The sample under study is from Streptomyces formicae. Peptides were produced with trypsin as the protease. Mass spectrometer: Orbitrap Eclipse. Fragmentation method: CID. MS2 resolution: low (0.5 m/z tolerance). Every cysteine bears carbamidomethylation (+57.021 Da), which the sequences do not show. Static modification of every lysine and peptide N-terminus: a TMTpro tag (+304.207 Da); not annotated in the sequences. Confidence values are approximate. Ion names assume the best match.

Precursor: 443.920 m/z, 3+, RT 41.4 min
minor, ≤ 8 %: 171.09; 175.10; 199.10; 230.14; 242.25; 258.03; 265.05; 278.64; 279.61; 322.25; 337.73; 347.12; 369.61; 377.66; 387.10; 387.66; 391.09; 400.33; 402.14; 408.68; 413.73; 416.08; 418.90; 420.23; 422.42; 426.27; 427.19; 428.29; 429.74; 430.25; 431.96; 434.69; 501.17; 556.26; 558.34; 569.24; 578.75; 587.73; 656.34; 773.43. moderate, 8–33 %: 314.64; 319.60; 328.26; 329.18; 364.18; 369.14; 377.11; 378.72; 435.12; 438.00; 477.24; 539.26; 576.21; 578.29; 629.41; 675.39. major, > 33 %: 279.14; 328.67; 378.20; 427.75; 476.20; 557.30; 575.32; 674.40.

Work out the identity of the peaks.
175.10 -> y1 +R, 377.11 -> y3 +SD, 476.20 -> y4 +V, 575.32 -> y5 +V, 674.40 -> y6 +V, 337.73 -> y6^2, 773.43 -> y7 +V, 420.23 -> b1 +D, 557.30 -> b2 +H, 279.14 -> b2^2, 656.34 -> b3 +V, 328.67 -> b3^2, 378.20 -> b4^2 +V, 427.75 -> b5^2 +V, 578.29 -> b8^2 +VSD, 539.26 -> b2-H2O, 369.14 -> b4-H2O^2, 438.00 -> precursor-H2O^3, 576.21 -> y5 iso1, 675.39 -> y6 iso1

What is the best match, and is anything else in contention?
DHVVVVSDR (0.99)

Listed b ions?
b1, b2, b3, b4, b5 and b8.